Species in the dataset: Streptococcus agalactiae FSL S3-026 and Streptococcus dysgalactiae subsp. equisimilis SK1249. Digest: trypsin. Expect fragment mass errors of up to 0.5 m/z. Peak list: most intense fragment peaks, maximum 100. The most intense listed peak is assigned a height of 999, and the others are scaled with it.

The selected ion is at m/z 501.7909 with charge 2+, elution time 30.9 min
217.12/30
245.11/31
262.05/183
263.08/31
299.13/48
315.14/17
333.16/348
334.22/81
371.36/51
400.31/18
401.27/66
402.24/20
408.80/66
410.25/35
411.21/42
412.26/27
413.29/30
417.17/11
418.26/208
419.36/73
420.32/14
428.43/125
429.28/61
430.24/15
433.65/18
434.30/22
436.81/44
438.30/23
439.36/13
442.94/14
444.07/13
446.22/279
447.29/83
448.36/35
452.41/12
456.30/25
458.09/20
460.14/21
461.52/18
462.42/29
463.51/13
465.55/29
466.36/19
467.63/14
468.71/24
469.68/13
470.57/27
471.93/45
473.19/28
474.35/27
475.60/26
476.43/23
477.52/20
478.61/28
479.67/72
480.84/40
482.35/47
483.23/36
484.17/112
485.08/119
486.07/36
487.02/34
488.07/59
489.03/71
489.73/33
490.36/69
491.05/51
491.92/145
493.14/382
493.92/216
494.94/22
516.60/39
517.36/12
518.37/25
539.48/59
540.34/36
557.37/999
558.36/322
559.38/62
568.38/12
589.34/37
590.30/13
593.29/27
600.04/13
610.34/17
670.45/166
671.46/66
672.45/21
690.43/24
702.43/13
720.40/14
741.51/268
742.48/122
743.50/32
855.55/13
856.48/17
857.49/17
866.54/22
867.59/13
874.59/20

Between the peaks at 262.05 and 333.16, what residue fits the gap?
The peaks are 71.11 apart, matching alanine (A) with residue mass 71.04.

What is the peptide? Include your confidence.
FNAIPANKK
How sure: secure, 99%

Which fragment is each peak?
y5 557.37
y6 +I 670.45
y7 +A 741.51
y8^2 +N 428.43
b2 +FN 262.05
b3 +A 333.16
b4 +I 446.22
b2-NH3 245.11
a4 418.26
precursor-H2O^2 493.14
b4+i 447.29
y5+i 558.36
y6+i 671.46
y7+i 742.48

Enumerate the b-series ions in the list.
b2, b3 and b4.

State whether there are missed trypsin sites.
1, located after K8.